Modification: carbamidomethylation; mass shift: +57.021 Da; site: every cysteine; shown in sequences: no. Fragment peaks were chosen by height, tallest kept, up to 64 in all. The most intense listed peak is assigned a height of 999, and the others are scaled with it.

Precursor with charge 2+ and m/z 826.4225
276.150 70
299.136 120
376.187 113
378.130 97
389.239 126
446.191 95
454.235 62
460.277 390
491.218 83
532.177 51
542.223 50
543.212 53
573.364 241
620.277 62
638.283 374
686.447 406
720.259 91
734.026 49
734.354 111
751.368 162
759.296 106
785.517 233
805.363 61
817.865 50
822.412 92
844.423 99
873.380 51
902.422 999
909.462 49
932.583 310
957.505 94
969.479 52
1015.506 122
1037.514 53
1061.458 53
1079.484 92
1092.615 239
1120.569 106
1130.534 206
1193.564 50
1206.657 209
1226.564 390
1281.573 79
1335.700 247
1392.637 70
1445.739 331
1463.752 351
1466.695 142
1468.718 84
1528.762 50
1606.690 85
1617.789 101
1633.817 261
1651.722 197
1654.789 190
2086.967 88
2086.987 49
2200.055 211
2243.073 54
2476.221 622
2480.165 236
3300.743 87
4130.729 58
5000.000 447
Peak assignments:
- 299.136: b3-H2O
- 389.239: y3
- 446.191: b4
- 460.277: y4
- 542.223: b5-H2O
- 573.364: y5
- 686.447: y6
- 720.259: b6
- 785.517: y7
- 932.583: y8
- 1079.484: b9
- 1092.615: y9
- 1206.657: y10
- 1335.700: y11
- 1445.739: y12-H2O
- 1463.752: y12
Rank 1: STQENCFVLIALEK
How sure: possible, 50%
Could also be: STQENCFVLLALEK (possible, 50%)
Measured neutral mass: 1650.830 Da

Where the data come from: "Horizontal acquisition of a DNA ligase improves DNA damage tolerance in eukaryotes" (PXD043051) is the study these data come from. In terms of species, the sample is from Adineta vaga. Recorded for this sample: material: whole animal soluble protein extract. Proteolysis: trypsin. Note that the instrument was timsTOF Pro.